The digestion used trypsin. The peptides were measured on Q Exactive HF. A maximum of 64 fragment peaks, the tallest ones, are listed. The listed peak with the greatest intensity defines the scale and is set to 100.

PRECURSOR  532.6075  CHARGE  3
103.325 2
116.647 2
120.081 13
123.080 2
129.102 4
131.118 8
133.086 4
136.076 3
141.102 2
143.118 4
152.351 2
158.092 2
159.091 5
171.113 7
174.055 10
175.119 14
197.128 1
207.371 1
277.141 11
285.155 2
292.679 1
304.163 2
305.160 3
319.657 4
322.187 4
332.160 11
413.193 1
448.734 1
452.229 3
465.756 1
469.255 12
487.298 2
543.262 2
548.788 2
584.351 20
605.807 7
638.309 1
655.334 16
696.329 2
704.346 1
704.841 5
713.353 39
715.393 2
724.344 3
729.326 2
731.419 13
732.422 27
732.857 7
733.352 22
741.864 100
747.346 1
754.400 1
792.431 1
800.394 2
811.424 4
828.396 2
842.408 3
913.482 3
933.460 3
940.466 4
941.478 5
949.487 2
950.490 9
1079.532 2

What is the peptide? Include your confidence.
LGNTNREGVWFFR [firm]

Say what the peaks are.
120.081 is imm(F); 143.118 is a2; 158.092 is y1-NH3; 159.091 is imm(W); 171.113 is b2; 175.119 is y1; 285.155 is b3; 305.160 is y2-NH3; 319.657 is y4-NH3^2+; 322.187 is y2; 413.193 is b8-NH3^2+; 452.229 is y3-NH3; 469.255 is y3; 548.788 is y8^2+; 605.807 is y9^2+; 638.309 is y4-NH3; 655.334 is y4; 704.346 is y11-H2O^2+; 704.841 is y11-NH3^2+; 713.353 is y11^2+; 732.857 is y12-H2O^2+; 733.352 is y12-NH3^2+; 741.864 is y12^2+; 754.400 is y5; 811.424 is y6; 842.408 is b8; 913.482 is a9; 940.466 is y7; 941.478 is b9; 1079.532 is y8-NH3

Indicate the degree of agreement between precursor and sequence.
theoretical_mz=532.6074; error=+0.1 ppm.